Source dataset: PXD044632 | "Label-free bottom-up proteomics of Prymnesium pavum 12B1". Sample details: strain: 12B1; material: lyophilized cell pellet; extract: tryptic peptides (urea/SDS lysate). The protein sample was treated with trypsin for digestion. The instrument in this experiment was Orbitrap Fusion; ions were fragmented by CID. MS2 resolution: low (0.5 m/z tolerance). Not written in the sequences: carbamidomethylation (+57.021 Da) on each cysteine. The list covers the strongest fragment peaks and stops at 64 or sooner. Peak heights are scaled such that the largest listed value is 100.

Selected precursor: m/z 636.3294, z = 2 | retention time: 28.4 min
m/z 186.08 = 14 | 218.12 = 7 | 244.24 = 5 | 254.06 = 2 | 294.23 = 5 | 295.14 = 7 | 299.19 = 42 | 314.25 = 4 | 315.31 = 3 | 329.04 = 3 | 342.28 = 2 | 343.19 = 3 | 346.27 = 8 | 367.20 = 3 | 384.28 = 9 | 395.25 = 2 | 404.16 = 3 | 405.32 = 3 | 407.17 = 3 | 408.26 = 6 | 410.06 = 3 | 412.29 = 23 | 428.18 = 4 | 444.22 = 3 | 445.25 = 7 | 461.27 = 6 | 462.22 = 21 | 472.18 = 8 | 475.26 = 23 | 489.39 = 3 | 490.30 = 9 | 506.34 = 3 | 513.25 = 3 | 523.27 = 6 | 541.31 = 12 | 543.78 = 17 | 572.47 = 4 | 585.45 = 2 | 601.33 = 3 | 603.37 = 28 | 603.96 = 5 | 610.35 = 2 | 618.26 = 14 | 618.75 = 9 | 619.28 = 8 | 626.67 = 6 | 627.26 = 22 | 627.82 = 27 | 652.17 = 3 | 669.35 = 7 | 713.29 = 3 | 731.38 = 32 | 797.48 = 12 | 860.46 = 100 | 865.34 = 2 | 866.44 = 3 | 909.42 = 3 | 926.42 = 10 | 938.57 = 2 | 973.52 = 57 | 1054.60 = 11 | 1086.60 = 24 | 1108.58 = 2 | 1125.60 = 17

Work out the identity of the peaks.
186.08  b2
218.12  y2
299.19  b3
346.27  y3
384.28  a4
395.25  b4-NH3
412.29  b4
475.26  y4
523.27  b5-H2O
541.31  b5
543.78  y9 2+
603.37  y5
627.26  precursor-H2O 2+
669.35  b6
713.29  y6-H2O
731.38  y6
797.48  b7
860.46  y7
909.42  b8-NH3
926.42  b8
973.52  y8
1054.60  b9
1086.60  y9
1108.58  b10-NH3
1125.60  b10

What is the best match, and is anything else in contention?
GQLIEQQEQAK - 0.99

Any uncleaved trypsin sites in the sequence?
No missed sites.

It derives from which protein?
GrpE protein homolog (AB1Y20_021908, A0AB34JGC2), residues 100 to 110.